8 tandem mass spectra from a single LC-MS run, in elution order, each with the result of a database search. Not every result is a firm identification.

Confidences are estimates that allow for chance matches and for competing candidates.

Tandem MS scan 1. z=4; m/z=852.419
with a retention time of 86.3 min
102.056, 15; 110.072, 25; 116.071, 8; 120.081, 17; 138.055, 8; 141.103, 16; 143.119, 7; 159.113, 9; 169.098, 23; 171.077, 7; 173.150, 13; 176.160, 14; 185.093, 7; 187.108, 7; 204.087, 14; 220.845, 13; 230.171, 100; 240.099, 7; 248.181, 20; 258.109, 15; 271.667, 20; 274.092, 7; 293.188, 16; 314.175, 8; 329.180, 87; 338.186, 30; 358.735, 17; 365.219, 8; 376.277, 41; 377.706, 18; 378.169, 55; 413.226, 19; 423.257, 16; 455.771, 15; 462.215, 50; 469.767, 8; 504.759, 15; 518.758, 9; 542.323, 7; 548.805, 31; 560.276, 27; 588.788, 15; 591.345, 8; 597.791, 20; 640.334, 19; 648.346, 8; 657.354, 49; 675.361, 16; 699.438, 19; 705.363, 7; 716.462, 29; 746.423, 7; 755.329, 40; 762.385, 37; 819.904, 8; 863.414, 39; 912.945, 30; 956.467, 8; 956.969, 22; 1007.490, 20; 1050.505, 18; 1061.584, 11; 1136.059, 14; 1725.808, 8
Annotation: 102.056 is imm E | 120.081 is imm F | 141.103 is int PA-CO | 159.113 is int SV-CO | 169.098 is int PA | 185.093 is int PS | 187.108 is int SV | 230.171 is whole tag | 271.667 is b3-H3PO4^2 | 329.180 is b4-H3PO4^2 | 358.735 is y4^2 | 376.277 is y1 | 377.706 is b5-H3PO4^2 | 378.169 is b4^2 | 413.226 is b6-H3PO4^2 | 423.257 is y5^2 | 462.215 is b6^2 | 469.767 is b7-H3PO4^2 | 518.758 is b7^2 | 542.323 is b3-H3PO4 | 548.805 is b9-H3PO4^2 | 560.276 is b8-H2O^2 | 588.788 is b9-H2O^2 | 597.791 is b9^2 | 648.346 is y9^2 | 657.354 is b4-H3PO4 | 699.438 is y4-NH3 | 705.363 is y10^2 | 716.462 is y4 | 755.329 is b4 | 762.385 is y11^2 | 819.904 is y12^2 | 863.414 is y13^2 | 912.945 is y14^2 | 956.467 is y15^2 | 1050.505 is y17^2 | 1061.584 is y7 | 1725.808 is y13
Shortlist:
- [+229.1629]-RS[+79.9663]SDPALTGLSTSVSDNNFSSEEPSRK[+229.1629]: tentative, 55%
- [+229.1629]-RSS[+79.9663]DPALTGLSTSVSDNNFSSEEPSRK[+229.1629]: tentative, 40%
Positional isomers that this scan does not fully resolve.
Protein match: Partitioning defective 3 homolog (Pard3, Q99NH2)

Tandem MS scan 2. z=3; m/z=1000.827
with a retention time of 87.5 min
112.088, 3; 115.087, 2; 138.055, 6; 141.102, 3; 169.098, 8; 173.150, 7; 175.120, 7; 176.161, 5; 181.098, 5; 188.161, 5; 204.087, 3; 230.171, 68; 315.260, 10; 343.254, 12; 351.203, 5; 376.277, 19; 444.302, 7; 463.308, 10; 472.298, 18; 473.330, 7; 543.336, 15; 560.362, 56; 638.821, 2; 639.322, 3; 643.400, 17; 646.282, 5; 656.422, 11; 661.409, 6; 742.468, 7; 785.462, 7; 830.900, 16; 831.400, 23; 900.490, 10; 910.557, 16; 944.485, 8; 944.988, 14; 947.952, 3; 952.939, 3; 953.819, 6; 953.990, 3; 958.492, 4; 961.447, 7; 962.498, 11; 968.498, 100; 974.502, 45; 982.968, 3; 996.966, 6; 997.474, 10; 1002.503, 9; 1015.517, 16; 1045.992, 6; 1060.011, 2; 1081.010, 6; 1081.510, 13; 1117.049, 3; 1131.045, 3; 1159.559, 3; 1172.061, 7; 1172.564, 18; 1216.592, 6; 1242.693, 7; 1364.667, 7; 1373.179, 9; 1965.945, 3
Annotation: 112.088 is imm R-NH3 | 230.171 is whole tag | 315.260 is a1 | 343.254 is b1 | 376.277 is y1 | 444.302 is a2 | 463.308 is y2 | 472.298 is b2 | 543.336 is b3 | 560.362 is y3 | 643.400 is y4-H3PO4 | 656.422 is b4 | 742.468 is y5-H3PO4 | 785.462 is b5 | 830.900 is b13^2 | 831.400 is b13^2 iso1 | 900.490 is b6 | 910.557 is y7-H3PO4 | 944.485 is y17-H3PO4^2 | 944.988 is y17-H3PO4^2 iso1 | 952.939 is b16-NH3^2 | 961.447 is b16^2 | 996.966 is b17^2 | 997.474 is b17^2 iso1 | 1015.517 is b7 | 1081.010 is b19^2 | 1081.510 is b19^2 iso1 | 1172.061 is b21-H3PO4^2 | 1172.564 is b21-H3PO4^2 iso1 | 1242.693 is y11-H3PO4
Shortlist:
- [+229.1629]-LEAIEDDSGRETDSSSAPAVT[+79.9663]PSK[+229.1629]: firm, 99%
Elemental formula: C116[13C]8H205N30[15N]2O51P | Matched intensity: 59% | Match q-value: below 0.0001 | Protein match: Ubiquitin carboxyl-terminal hydrolase 14 (Usp14, Q9JMA1) | Residues the ladder does not order: S8-D13, P18-A19, V20-T21

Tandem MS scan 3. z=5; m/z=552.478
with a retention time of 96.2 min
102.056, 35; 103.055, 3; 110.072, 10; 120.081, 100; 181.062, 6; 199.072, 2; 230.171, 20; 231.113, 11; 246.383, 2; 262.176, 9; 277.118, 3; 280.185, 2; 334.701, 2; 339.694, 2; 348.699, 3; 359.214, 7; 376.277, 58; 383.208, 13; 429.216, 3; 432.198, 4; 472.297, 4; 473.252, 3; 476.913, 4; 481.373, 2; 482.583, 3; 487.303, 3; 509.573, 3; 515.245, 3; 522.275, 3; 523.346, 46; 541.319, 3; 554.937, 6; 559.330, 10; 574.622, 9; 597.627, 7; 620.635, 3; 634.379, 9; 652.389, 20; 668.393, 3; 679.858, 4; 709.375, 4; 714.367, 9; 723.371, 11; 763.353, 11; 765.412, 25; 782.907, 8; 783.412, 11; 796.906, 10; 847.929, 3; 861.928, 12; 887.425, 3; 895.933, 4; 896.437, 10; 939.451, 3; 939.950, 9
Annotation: 102.056 is imm E | 110.072 is imm H | 120.081 is imm F | 230.171 is whole tag | 262.176 is y2^2 | 277.118 is int FE | 339.694 is b4-H2O^2 | 348.699 is b4^2 | 359.214 is b1 | 376.277 is y1 | 383.208 is b5-H3PO4^2 | 432.198 is b5^2 | 472.297 is b2 | 515.245 is b11^3 | 523.346 is y2 | 541.319 is b3-H2O | 559.330 is b3 | 634.379 is y3-H2O | 652.389 is y3 | 679.858 is b10-H3PO4^2 | 723.371 is b11-H3PO4^2 | 763.353 is b11-H2O^2 | 765.412 is b5-H3PO4 | 796.906 is b12-H3PO4^2
Shortlist:
- [+229.1629]-ELSHS[+79.9663]PPRENSFESSLEFK[+229.1629]: good, 95%
Elemental formula: C113[13C]8H187N28[15N]2O41P | Matched intensity: 73% | Protein match: Serine/arginine repetitive matrix protein 2 (Srrm2, Q8BTI8) | Residues the ladder does not order: P6-S11, F12-L16

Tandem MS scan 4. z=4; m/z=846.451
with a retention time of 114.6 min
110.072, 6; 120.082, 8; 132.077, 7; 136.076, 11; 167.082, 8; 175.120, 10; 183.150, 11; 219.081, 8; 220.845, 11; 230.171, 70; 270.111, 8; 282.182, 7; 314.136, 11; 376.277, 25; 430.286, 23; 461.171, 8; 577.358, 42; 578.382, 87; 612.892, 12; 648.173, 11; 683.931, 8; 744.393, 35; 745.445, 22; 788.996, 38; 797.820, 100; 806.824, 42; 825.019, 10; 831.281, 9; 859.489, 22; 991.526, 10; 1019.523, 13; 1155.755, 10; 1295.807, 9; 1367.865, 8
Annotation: 120.082 is imm F | 219.081 is int M[+15.9949]A | 230.171 is whole tag | 282.182 is int API | 314.136 is int PDT | 376.277 is y1 | 430.286 is b2 | 461.171 is int PDTM[+15.9949] | 577.358 is b3 | 578.382 is y6^2 | 612.892 is y7-H3PO4^2 | 683.931 is y9-H3PO4^2 | 745.445 is b5 | 788.996 is y11-H3PO4^2 | 859.489 is b6 | 991.526 is a7 | 1019.523 is b7 | 1155.755 is y6 | 1295.807 is y8-H3PO4
Shortlist:
- [+229.1629]-ISFPANC[+57.0215]PDTM[+15.9949]ASAPIAAS[+79.9663]PPVK[+229.1629]EK[+229.1629]: good, 90%
Elemental formula: C138[13C]12H244N32[15N]3O46PS2 | Matched intensity: 60% | Protein match: Actin filament-associated protein 1-like 2 (Afap1l2, Q5DTU0) | Residues the ladder does not order: I1-S2, P4-A5, P8-S19, P20-E24

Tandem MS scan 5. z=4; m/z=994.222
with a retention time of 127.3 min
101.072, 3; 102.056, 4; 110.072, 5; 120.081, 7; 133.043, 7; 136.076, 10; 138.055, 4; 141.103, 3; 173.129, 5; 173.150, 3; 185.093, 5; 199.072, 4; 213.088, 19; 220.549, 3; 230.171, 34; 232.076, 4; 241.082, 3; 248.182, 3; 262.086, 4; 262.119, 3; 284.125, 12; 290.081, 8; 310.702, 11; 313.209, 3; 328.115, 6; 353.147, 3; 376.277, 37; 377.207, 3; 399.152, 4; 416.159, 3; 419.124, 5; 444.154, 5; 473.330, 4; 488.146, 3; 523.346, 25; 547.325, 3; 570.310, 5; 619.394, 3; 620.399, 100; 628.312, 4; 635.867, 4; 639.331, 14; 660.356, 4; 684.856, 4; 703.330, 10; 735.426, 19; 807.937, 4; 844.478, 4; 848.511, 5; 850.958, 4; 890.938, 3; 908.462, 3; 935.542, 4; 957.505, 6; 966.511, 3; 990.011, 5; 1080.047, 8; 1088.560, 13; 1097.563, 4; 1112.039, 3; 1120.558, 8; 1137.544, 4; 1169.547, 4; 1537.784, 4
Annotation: 101.072 is imm Q | 102.056 is imm E | 120.081 is imm F | 133.043 is imm C(cam) | 136.076 is imm Y | 185.093 is int DP-CO | 213.088 is int DP | 230.171 is whole tag | 232.076 is int AC[+57.0215] | 262.086 is int C[+57.0215]E-CO | 262.119 is int NF | 284.125 is int PDA | 290.081 is int C[+57.0215]E | 310.702 is y3^2 | 328.115 is int DPD | 376.277 is y1 | 377.207 is b1 | 399.152 is int DPDA | 419.124 is int C[+57.0215]EE | 444.154 is int PDAC[+57.0215] | 523.346 is y2 | 570.310 is b3-CH4SO | 620.399 is y3 | 628.312 is b6^2 | 635.867 is b7-H3PO4^2 | 684.856 is b7^2 | 703.330 is b4-H3PO4 | 735.426 is y4 | 848.511 is y5 | 850.958 is b11-H3PO4^2 | 890.938 is b11-H2O^2 | 935.542 is y6 | 1112.039 is b14^2 | 1120.558 is b15-H3PO4^2 | 1169.547 is b15^2
Shortlist:
- [+229.1629]-M[+15.9949]QES[+79.9663]PK[+229.1629]LSQQSYNFDPDAC[+57.0215]EESLDPFK[+229.1629]: firm, 99%
Elemental formula: C161[13C]12H265N37[15N]3O60PS2 | Matched intensity: 75% | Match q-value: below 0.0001 | Protein match: Transforming acidic coiled-coil-containing protein 2 (Tacc2, Q9JJG0) | Residues the ladder does not order: Q2-K6, S8-F14, P16-E21

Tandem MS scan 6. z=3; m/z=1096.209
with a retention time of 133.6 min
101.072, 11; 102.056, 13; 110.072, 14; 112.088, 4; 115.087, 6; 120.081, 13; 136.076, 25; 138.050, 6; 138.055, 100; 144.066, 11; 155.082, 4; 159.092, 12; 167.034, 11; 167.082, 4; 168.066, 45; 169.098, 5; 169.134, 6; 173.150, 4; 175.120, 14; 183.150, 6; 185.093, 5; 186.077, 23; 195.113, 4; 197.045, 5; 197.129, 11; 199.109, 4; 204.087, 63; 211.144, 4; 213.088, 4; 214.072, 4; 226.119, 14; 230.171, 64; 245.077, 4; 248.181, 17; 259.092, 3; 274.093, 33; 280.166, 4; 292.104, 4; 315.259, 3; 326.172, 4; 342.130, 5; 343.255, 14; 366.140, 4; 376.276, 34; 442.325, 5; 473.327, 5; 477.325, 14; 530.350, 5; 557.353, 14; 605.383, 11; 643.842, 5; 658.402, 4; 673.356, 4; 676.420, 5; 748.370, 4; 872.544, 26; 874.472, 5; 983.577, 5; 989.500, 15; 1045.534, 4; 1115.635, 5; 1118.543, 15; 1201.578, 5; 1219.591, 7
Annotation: 101.072 is imm Q | 102.056 is imm E | 159.092 is imm W | 230.171 is whole tag | 315.259 is a1 | 343.255 is b1 | 376.276 is y1 | 442.325 is b2 | 477.325 is y2 | 557.353 is b3 | 605.383 is y3 | 658.402 is b4 | 676.420 is y4 | 872.544 is y6 | 874.472 is b6 | 983.577 is y7-NH3 | 989.500 is b7 | 1115.635 is y8 | 1118.543 is b8 | 1201.578 is b9-H2O | 1219.591 is b9
Shortlist:
- [+229.1629]-IVDTTDDETLTEEWT[+79.9663]LDQPVAQTK[+229.1629]: tentative, 60%
- [+229.1629]-IVDTTDDETLT[+79.9663]EEWTLDQPVAQTK[+229.1629]: speculative, 35%
Positional isomers that this scan does not fully resolve.
Protein match: Bridge-like lipid transfer protein family member 1 (Bltp1, A2AAE1)

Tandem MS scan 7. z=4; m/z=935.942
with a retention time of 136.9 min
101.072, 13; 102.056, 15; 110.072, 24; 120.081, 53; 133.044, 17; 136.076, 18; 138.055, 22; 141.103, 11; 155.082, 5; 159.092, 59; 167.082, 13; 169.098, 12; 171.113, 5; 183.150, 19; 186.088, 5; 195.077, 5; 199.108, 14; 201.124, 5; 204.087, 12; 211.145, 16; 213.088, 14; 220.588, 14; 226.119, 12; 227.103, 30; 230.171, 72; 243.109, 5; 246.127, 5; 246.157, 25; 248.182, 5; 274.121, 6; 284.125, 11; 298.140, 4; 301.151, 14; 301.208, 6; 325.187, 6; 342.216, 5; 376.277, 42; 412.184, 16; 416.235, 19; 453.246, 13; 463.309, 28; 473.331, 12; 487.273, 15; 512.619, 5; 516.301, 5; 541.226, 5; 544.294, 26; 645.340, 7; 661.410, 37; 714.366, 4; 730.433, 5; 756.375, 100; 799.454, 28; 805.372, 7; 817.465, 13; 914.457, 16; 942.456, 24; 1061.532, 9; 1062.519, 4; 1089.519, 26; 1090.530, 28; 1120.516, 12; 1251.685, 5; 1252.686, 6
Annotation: 101.072 is imm Q | 102.056 is imm E | 120.081 is imm F | 133.044 is imm C(cam) | 155.082 is int GP | 159.092 is imm W | 171.113 is int GL | 183.150 is int LP-CO | 186.088 is int GQ | 199.108 is int PT | 211.145 is int LP | 213.088 is int PD | 226.119 is int AGP | 227.103 is int PE | 230.171 is whole tag | 243.109 is int NQ | 246.127 is int LC[+57.0215]-CO | 274.121 is int LC[+57.0215] | 284.125 is int PEG | 325.187 is int PLN | 376.277 is y1 | 412.184 is int PEGQ | 416.235 is b2 | 453.246 is int PLNQ | 463.309 is y2 | 487.273 is b3 | 516.301 is a4 | 541.226 is int PEGQE | 544.294 is b4 | 661.410 is y4 | 730.433 is y5-H3PO4 | 756.375 is b6 | 817.465 is y6-H3PO4 | 914.457 is a7 | 942.456 is b7 | 1061.532 is a8 | 1089.519 is b8 | 1090.530 is b8 iso1
Shortlist:
- [+229.1629]-GEAGPDWFPEGQEEDGGLC[+57.0215]LPLNQSS[+79.9663]PTSK[+229.1629]: good, 85%
Elemental formula: C153[13C]8H245N38[15N]2O58PS | Matched intensity: 74% | Protein match: Zinc finger homeobox protein 2 (Zfhx2, Q2MHN3) | Residues the ladder does not order: G1-E2, P5-D6, P9-S26, P27-T28

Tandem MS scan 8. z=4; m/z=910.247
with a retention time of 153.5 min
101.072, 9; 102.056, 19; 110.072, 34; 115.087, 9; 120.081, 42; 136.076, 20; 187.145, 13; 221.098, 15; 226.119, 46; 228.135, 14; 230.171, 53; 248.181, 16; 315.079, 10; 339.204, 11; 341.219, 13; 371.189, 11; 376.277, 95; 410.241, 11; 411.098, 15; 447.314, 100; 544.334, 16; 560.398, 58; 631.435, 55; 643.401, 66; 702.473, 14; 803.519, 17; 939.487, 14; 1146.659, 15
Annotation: 101.072 is imm Q | 102.056 is imm E | 226.119 is int PQ | 228.135 is int IN | 230.171 is whole tag | 339.204 is int PQL | 341.219 is int INL | 376.277 is y1 | 410.241 is int PQLA | 447.314 is y2 | 544.334 is b3 | 560.398 is y3 | 631.435 is y4 | 643.401 is b4 | 702.473 is y5 | 803.519 is y6 | 1146.659 is y9
Shortlist:
- [+229.1629]-LSNVSS[+79.9663]SGSINLLESPQLATLAEDVTAALAK[+229.1629]: speculative, 20%
- [+229.1629]-LSNVSSSGSINLLES[+79.9663]PQLATLAEDVTAALAK[+229.1629]: speculative, 20%
- [+229.1629]-LSNVS[+79.9663]SSGSINLLESPQLATLAEDVTAALAK[+229.1629]: speculative, 15%
- [+229.1629]-LSNVSSS[+79.9663]GSINLLESPQLATLAEDVTAALAK[+229.1629]: speculative, 15%
Positional isomers that this scan does not fully resolve.

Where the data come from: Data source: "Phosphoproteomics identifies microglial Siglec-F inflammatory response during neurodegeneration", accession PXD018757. The biological source of the sample is Mus musculus. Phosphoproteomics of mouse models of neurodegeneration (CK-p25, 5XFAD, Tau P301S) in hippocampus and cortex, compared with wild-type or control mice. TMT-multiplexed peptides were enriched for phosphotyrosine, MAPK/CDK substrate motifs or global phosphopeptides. Conditions of this sample: method: TMT labelled, phosphopeptide enrichment, LC-MS/MS. The enzyme used for digestion was trypsin. The data were collected using HCD fragmentation.